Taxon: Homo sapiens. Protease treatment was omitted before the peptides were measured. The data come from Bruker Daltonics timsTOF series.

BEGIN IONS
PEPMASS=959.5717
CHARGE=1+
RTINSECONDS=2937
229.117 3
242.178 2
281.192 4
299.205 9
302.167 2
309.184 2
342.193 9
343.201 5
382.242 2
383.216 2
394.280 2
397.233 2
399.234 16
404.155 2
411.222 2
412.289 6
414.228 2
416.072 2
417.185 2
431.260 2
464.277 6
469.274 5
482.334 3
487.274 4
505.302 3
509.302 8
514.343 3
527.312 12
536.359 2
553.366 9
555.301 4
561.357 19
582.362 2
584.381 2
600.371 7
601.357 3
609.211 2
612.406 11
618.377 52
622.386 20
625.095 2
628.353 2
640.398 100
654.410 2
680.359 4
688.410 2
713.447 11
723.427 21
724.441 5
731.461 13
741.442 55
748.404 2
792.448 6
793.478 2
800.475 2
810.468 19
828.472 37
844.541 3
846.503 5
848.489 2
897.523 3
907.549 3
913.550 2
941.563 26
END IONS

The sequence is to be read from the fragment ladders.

The precursor's neutral mass is 958.564 Da, given m/z 959.5717 and charge 1+.

y series (read from the C-terminus; start 19.018, water plus a proton):
y(n) 561.357: +542.339 = an unresolved gap
y(n) 618.377: +57.020 = G
y(n) 731.461: +113.084 = L/I
y(n) 844.541: +113.080 = L/I
MH+ exceeds the last y ion by 115.03, corresponding to D

b series, reading in from the N-terminus, initial value a proton (1.007):
b2 229.117: +228.110 = a gap, perhaps D + L/I, or E + V, or M + P
b3 342.193: +113.076 = L/I
b5 527.312: +185.119 = a gap, perhaps G + K
b6 640.398: +113.086 = L/I
b7 741.442: +101.044 = T
b8 828.472: +87.030 = S
Last b -> MH+ - H2O (whole peptide): 113.09 = L/I

Across the two ladders, b 527.312 to the complement of y 561.357: 128.09 = K

The spectrum is assigned to DLIGKLTSL, calculated mass 958.570 Da. The mass differences alone cannot distinguish L from I.

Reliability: very strong, 99%
What each peak is: b2 at 229.117; internal-IGK at 299.205; y3-H2O at 302.167; b3 at 342.193; internal-LIGK at 412.289; b5-H2O at 509.302; b5 at 527.312; y5 at 561.357; y6-H2O at 600.371; y6-NH3 at 601.357; a6 at 612.406; y6 at 618.377; b6-H2O at 622.386; b6 at 640.398; y7-H2O at 713.447; b7-H2O at 723.427; b7-H2O M+1 at 724.441; y7 at 731.461; b7 at 741.442; a8 at 800.475; b8-H2O at 810.468; b8 at 828.472; y8 at 844.541; p-H2O at 941.563